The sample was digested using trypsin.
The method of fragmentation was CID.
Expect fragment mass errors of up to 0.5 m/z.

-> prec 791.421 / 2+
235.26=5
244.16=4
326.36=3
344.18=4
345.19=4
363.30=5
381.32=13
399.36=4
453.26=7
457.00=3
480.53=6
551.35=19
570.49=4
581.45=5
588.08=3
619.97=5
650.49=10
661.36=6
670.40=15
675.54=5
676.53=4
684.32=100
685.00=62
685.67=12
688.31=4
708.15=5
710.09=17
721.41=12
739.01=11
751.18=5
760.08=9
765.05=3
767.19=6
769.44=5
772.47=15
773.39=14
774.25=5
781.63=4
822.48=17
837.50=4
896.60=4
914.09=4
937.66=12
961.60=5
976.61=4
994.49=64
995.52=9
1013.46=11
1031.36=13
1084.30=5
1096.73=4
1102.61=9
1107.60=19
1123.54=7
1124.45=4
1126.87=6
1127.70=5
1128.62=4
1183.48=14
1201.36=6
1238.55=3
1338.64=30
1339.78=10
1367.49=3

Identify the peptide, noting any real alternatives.
LETMLGDTAVAVHPK [99%]

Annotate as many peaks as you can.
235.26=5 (n/a)
244.16=4 (y2)
326.36=3 (b3-H2O)
344.18=4 (b3)
345.19=4 (n/a)
363.30=5 (y3-H2O)
381.32=13 (y3)
399.36=4 (n/a)
453.26=7 (n/a)
457.00=3 (n/a)
480.53=6 (n/a)
551.35=19 (y5)
570.49=4 (b5-H2O)
581.45=5 (n/a)
588.08=3 (n/a)
619.97=5 (y12++)
650.49=10 (y6)
661.36=6 (n/a)
670.40=15 (y13++)
675.54=5 (n/a)
676.53=4 (n/a)
684.32=100 (n/a)
685.00=62 (n/a)
685.67=12 (n/a)
688.31=4 (n/a)
708.15=5 (n/a)
710.09=17 (n/a)
721.41=12 (y7)
739.01=11 (n/a)
751.18=5 (n/a)
760.08=9 (n/a)
765.05=3 (n/a)
767.19=6 (n/a)
769.44=5 (n/a)
772.47=15 (n/a)
773.39=14 (n/a)
774.25=5 (n/a)
781.63=4 (n/a)
822.48=17 (y8)
837.50=4 (n/a)
896.60=4 (n/a)
914.09=4 (n/a)
937.66=12 (y9)
961.60=5 (n/a)
976.61=4 (y10-H2O)
994.49=64 (y10)
995.52=9 (y10 iso1)
1013.46=11 (b10-H2O)
1031.36=13 (b10)
1084.30=5 (n/a)
1096.73=4 (n/a)
1102.61=9 (b11)
1107.60=19 (y11)
1123.54=7 (n/a)
1124.45=4 (n/a)
1126.87=6 (n/a)
1127.70=5 (n/a)
1128.62=4 (n/a)
1183.48=14 (b12-H2O)
1201.36=6 (n/a)
1238.55=3 (y12)
1338.64=30 (b13)
1339.78=10 (n/a)
1367.49=3 (n/a)

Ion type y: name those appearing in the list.
y2, y3, y5, y6, y7, y8, y9, y10, y11, y12 and y13.

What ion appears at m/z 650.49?
m/z 650.49 corresponds to y6, i.e. the last 6 residues (VAVHPK), charge 1+.